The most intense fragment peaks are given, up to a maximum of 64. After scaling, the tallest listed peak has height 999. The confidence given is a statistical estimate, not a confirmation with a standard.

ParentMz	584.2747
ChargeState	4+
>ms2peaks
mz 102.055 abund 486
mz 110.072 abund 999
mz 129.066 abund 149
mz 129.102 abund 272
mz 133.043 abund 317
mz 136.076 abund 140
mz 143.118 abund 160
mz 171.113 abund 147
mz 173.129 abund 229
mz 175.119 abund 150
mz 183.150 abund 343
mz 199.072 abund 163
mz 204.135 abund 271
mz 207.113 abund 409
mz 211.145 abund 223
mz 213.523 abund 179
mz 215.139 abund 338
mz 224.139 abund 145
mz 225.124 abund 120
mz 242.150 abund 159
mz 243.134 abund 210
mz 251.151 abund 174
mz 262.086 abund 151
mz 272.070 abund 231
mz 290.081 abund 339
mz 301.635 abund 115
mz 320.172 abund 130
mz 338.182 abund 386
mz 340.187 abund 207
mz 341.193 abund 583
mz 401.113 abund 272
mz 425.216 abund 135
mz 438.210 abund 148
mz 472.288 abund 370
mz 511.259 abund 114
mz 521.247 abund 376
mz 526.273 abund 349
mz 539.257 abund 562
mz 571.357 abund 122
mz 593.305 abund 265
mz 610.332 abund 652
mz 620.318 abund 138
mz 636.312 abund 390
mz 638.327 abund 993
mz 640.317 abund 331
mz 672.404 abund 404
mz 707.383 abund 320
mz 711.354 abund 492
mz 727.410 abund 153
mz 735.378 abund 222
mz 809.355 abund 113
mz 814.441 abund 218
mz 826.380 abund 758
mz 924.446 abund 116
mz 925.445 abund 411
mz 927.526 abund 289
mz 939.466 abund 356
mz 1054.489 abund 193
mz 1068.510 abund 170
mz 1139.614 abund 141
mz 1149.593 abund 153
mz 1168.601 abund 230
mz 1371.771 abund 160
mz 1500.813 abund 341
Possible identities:
  SIHSNVPLEEC(+57.02)ELDANGQHGK, very high
Modified residues: carbamidomethylation on C11; Calculated mass: 2333.0706 Da; Bonds covered: 13 of 20; From protein: Kininogen 1 L homeolog precursor (kng1.L, Q5XKA7); Residues: 209-229; Protein's organism: Xenopus laevis; Order not shown by the fragments: S1-H3, L8-C11, G17-Q18, G20-K21
Labelled peaks:
110.072: H immonium
638.327: b6
826.380: y8
610.332: a6
341.193: y3
539.257: b5
711.354: y7
102.055: E immonium
338.182: b3
521.247: b5-H2O
939.466: y9
526.273: y5
183.150: internal PL-CO
290.081: internal EC(+57.02)
215.139: internal LE-CO
640.317: y6
707.383: a7
133.043: C(cam) immonium
129.102: y1-H2O
204.135: y2
272.070: internal EC(+57.02)-H2O
173.129: a2
211.145: internal PL
735.378: b7
243.134: internal LE
340.187: internal PLE
251.151: internal IH
1068.510: y10
262.086: internal EC(+57.02)-CO
438.210: internal HSNV
620.318: b6-H2O
425.216: b4
320.172: b3-H2O
225.124: internal LE-H2O
511.259: a5
809.355: y8-NH3

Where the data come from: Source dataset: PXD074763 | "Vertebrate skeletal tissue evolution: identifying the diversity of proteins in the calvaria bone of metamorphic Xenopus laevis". Source species: Xenopus laevis. Cleavage enzyme: trypsin. MS instrument: Q Exactive HF-X. Peaks come from MaxQuant's processed lists, in which most multiply charged fragments are given as 1+.